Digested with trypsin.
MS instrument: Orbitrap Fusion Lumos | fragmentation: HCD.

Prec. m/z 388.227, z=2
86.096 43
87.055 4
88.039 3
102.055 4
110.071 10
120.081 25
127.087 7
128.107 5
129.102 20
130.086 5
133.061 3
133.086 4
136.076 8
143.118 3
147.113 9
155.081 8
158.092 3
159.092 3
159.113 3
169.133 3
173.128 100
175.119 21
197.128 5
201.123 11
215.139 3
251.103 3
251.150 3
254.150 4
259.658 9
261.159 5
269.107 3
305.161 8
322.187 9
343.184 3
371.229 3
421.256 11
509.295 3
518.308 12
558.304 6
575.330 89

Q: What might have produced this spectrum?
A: SIGPVFR
Certainty: 99%

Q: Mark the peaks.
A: 86.096: imm L/I, 120.081: imm F, 127.087: internal GP-28, 155.081: internal GP, 158.092: y(1)-17, 169.133: internal PV-28, 173.128: a(2), 175.119: y(1), 197.128: internal PV, 201.123: b(2), 254.150: internal GPV, 259.658: y(4)^2+, 305.161: y(2)-17, 322.187: y(2), 421.256: y(3), 518.308: y(4), 558.304: y(5)-17, 575.330: y(5)

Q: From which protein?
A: Aspartate--tRNA ligase, cytoplasmic (DARS1, P14868), residues 267 to 273.

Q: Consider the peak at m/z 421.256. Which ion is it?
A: m/z 421.256: y(3), the last 3 residues (VFR), charge 1+.